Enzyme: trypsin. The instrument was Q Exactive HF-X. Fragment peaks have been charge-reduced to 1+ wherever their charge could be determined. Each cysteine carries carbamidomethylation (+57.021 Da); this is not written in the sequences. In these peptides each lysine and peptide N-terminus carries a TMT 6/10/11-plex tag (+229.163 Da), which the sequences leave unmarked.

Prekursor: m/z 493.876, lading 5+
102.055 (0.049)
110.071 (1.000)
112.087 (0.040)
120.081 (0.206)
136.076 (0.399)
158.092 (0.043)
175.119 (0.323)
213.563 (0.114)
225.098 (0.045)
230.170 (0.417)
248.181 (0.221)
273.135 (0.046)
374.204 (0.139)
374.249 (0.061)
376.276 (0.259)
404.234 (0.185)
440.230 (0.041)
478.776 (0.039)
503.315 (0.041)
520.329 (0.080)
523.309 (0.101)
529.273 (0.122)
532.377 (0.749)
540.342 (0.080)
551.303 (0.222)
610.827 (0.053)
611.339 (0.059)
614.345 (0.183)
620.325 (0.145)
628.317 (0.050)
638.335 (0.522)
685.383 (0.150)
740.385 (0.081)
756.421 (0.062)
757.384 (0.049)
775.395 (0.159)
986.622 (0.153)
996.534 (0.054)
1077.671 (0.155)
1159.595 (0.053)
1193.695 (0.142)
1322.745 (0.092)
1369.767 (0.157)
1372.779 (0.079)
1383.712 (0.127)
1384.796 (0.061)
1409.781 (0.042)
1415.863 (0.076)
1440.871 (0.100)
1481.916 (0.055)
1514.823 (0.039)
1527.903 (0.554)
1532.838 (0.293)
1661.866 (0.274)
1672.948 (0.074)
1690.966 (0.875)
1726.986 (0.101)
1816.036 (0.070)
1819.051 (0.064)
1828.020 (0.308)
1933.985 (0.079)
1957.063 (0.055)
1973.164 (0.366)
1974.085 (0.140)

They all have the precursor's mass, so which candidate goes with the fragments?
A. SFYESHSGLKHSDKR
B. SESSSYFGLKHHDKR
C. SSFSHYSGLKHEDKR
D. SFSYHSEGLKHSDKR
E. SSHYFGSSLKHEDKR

(C)

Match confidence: 99%
Identified fragments: 102.055 is immonium E, 110.071 is immonium H, 112.087 is immonium R-NH3, 120.081 is immonium F, 136.076 is immonium Y, 158.092 is y1-NH3, 175.119 is y1, 225.098 is int(SH), 230.170 is tag ion, 404.234 is b2, 523.309 is a3, 532.377 is y2, 551.303 is b3, 620.325 is b4-H2O, 638.335 is b4, 757.384 is b5-H2O, 775.395 is b5, 1440.871 is y8, 1527.903 is y9, 1672.948 is y10-H2O, 1690.966 is y10, 1828.020 is y11, 1933.985 is b13